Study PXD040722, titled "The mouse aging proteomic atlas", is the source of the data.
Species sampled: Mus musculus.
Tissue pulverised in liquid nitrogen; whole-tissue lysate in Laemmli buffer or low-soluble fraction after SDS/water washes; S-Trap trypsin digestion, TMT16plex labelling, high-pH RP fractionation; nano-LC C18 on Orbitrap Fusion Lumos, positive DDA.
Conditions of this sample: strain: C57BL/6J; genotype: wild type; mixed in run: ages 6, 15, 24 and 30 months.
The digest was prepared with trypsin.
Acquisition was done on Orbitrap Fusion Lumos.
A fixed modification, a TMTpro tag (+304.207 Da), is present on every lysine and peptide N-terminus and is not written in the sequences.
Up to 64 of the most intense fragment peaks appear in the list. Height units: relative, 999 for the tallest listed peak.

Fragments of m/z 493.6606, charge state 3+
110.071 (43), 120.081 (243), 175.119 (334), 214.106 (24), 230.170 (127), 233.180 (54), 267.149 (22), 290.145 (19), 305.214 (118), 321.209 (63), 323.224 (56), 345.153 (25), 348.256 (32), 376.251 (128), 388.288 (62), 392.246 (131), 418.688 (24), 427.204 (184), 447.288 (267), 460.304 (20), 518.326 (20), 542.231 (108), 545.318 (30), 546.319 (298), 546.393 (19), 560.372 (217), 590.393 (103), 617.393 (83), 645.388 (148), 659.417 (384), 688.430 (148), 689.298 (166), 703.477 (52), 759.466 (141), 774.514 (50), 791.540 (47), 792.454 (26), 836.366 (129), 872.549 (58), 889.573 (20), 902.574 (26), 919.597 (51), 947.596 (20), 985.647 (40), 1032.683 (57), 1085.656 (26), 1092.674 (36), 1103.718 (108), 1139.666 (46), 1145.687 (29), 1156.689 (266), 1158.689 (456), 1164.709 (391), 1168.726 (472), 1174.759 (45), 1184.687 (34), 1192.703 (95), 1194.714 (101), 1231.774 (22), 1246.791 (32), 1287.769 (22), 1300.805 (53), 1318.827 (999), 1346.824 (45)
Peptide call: AALQALKR
Probability correct: 0.95
Chemical formula: C54[13C]14H121N15[15N]4O16
Explained intensity: 25%
Cleavages seen: 7 of 7
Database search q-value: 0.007
Neutral mass: 1477.960 Da
Peak annotations: 175.12 (y1); 305.21 (whole tag); 348.26 (a1); 376.25 (b1); 447.29 (b2); 460.30 (y5(2+)); 560.37 (b3); 590.39 (y2-NH3); 688.43 (b4); 703.48 (y3-NH3); 759.47 (b5); 774.51 (y4-NH3); 791.54 (y4); 872.55 (b6); 902.57 (y5-NH3); 919.60 (y5); 1032.68 (y6); 1103.72 (y7)